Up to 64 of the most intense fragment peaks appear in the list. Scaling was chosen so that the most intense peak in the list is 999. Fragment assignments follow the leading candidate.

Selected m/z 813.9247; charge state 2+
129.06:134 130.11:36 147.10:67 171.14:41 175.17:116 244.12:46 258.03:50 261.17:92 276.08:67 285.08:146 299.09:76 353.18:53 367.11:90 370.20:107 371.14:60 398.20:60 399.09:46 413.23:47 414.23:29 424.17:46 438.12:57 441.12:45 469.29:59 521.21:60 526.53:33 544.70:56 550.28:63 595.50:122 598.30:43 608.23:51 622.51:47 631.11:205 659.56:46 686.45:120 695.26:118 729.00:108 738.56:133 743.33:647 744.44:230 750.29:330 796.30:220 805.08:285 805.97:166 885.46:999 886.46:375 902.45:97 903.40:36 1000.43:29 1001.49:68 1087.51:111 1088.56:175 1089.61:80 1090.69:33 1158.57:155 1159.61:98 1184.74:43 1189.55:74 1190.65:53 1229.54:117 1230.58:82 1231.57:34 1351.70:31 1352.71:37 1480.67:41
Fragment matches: 147.10 is y1, 276.08 is y2, 1000.43 is y8, 1087.51 is y9, 1158.57 is y10, 1229.54 is y11, 729.00 is y13²⁺, 171.14 is b2, 285.08 is b3, 398.20 is b4, 469.29 is b5, 1351.70 is b13, 1480.67 is b14, 129.06 is y1-H2O, 258.03 is y2-H2O, 370.20 is a4, 441.12 is a5, 805.08 is precursor-H2O²⁺, 1159.61 is y10 13C, 1230.58 is y11 13C
Top hit: VANLAASQPDREVEK
Probability: 99%
Modified residues: none; Precursor error: -1.5 ppm; Explained intensity: 25%; Cleavages seen: 8 of 14; Order not shown by the fragments: V1-A2, Q8-V13

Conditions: The digestion used trypsin. Setup: Orbitrap Fusion, HCD. The fragment scans are low resolution (about ±0.5 m/z).